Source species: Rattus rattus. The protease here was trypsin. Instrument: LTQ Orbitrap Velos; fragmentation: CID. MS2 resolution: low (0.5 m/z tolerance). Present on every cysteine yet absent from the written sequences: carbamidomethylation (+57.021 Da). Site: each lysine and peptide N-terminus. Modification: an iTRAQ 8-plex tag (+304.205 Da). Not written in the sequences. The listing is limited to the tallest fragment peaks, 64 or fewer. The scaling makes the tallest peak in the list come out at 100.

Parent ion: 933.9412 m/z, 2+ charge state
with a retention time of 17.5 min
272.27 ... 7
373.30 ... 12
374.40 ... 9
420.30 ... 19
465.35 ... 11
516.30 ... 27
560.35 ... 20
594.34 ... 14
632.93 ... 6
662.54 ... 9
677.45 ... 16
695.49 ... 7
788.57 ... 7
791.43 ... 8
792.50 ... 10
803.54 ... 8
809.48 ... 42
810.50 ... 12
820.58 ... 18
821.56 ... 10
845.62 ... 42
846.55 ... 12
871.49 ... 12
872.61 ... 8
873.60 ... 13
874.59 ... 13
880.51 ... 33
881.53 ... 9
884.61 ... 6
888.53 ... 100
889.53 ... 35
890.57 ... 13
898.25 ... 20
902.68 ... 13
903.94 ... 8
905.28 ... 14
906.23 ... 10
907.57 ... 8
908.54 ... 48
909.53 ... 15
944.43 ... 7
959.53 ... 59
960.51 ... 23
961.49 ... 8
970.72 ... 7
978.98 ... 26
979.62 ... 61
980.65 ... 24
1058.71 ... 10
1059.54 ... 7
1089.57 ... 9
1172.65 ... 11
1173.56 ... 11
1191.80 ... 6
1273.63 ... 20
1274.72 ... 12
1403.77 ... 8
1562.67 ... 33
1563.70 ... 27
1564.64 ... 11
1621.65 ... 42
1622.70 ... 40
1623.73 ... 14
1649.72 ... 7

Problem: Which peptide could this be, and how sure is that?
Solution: CETNVAPNCGVDAR
Match probability: 99%

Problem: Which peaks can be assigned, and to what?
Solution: y8 888.53, y9 959.53, y11 1172.65, y12 1273.63, b1 465.35, b2 594.34, b3 695.49, b4 809.48, b5 908.54, b6 979.62, b12 1621.65, y8-NH3 871.49, b4-NH3 792.50, b8-NH3 1173.56, a5 880.51, b3-H2O or y6 677.45, y10 or b7-H2O 1058.71, b4 isotope 810.50, y8-NH3 isotope 872.61, y8 isotope 889.53, b5 isotope 909.53, y9 isotope 960.51, b6 isotope 980.65, y12 isotope 1274.72, b12 isotope 1622.70